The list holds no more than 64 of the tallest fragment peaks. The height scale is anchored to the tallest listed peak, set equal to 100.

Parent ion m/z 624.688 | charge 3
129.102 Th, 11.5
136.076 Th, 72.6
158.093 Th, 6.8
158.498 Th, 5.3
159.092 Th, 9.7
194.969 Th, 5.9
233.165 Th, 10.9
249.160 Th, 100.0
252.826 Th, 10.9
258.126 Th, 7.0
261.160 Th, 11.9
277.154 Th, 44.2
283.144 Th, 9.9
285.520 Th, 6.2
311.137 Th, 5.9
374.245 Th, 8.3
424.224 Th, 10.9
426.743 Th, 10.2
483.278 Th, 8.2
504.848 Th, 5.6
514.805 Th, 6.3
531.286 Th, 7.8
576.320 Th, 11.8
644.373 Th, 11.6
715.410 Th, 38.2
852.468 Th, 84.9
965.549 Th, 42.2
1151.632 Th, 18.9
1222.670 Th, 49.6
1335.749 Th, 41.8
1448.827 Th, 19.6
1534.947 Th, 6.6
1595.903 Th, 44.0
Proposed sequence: LYFLLAWLHAIVQER [very strong, 99%]
Mods: none
Monoisotopic mass: 1871.0458 Da
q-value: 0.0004
Protein: Dynein heavy chain, cytoplasmic (NEMVEDRAFT_v1g241316, A7RXA1)
Protein positions: 4179-4193
Measured neutral mass: 1871.042 Da
Order taken from the database: L1-Y2, V12-R15
Explained peaks: immonium Y at 136.076 | y1-NH3 at 158.093 | immonium W at 159.092 | internal FL-CO at 233.165 | a2 at 249.160 | internal AW at 258.126 | internal FL at 261.160 | b2 at 277.154 | internal YF-CO at 283.144 | internal YF at 311.137 | internal FLL at 374.245 | b3 at 424.224 | y7++ at 426.743 | y8++ at 483.278 | y4 at 531.286 | y9++ at 576.320 | y5 at 644.373 | y6 at 715.410 | y7 at 852.468 | y8 at 965.549 | y9 at 1151.632 | y10 at 1222.670 | y11 at 1335.749 | y12 at 1448.827 | y13 at 1595.903

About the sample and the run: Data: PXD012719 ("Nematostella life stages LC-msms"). Sample origin: Nematostella vectensis. The digest was prepared with trypsin. Acquired on Q Exactive. These are deconvoluted peaks, so an ion of higher charge, the precursor included, can appear at its 1+ m/z.